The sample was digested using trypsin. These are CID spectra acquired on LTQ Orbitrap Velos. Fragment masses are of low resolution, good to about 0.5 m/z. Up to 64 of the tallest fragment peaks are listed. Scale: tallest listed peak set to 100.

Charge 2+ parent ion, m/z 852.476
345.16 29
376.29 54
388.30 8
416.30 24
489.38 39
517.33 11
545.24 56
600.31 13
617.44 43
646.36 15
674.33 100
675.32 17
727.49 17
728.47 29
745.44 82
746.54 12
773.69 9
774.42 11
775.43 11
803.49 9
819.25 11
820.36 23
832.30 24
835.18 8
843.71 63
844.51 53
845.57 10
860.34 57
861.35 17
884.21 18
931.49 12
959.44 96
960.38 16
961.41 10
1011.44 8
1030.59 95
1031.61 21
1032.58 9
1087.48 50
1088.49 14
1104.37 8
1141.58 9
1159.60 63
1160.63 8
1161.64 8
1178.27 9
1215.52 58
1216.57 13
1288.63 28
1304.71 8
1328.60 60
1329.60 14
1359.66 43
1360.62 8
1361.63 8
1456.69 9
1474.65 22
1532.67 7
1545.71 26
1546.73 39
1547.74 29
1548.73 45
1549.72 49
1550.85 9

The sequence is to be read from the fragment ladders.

A precursor at m/z 852.476 with charge 2+ means a neutral mass of 1702.937 Da.

With water plus a proton (19.018) as the starting point, the y ladder from the C-terminus reads:
y1 376.29: +357.27 = K(+229.16)
y2 489.38: +113.09 = L/I
y3 617.44: +128.06 = Q
y4 745.44: +128.00 = Q
y5 844.51: +99.07 = V
y6 1030.59: +186.08 = W
y7 1159.60: +129.01 = E
y8 1288.63: +129.03 = E
y9 1359.66: +71.03 = A
Step from the final y ion to the whole peptide (MH+): 344.28 = D with the terminal +229.16

Series: b; read from: N-terminus; start: a proton (1.007):
b1 345.16: +344.15 = D with the terminal +229.16
b2 416.30: +71.14 = A
b3 545.24: +128.94 = E
b4 674.33: +129.09 = E
b5 860.34: +186.01 = W
b6 959.44: +99.10 = V
b7 1087.48: +128.04 = Q
b8 1215.52: +128.04 = Q
b9 1328.60: +113.08 = L/I
From the final b ion to the full peptide (MH+, water subtracted): 357.33 = K(+229.16)

We match the spectrum to [TMT6plex]-DAEEWVQQLK[TMT6plex], calculated mass 1702.930 Da. The ladders do not distinguish L from I.

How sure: firm, 99%
Fragment annotation: b1 at 345.16 | y1 at 376.29 | a2 at 388.30 | b2 at 416.30 | y2 at 489.38 | a3 at 517.33 | b3 at 545.24 | y3-NH3 at 600.31 | y3 at 617.44 | a4 at 646.36 | b4 at 674.33 | b4 13C at 675.32 | y4-H2O at 727.49 | y4-NH3 at 728.47 | y4 at 745.44 | y4 13C at 746.54 | precursor-H2O²⁺ at 843.71 | y5 at 844.51 | y5 13C at 845.57 | b5 at 860.34 | b5 13C at 861.35 | b6 at 959.44 | b6 13C at 960.38 | y6 at 1030.59 | y6 13C at 1031.61 | b7 at 1087.48 | b7 13C at 1088.49 | y7-H2O at 1141.58 | y7 at 1159.60 | y7 13C at 1160.63 | b8 at 1215.52 | b8 13C at 1216.57 | y8 at 1288.63 | b9 at 1328.60 | b9 13C at 1329.60 | y9 at 1359.66 | y9 13C at 1360.62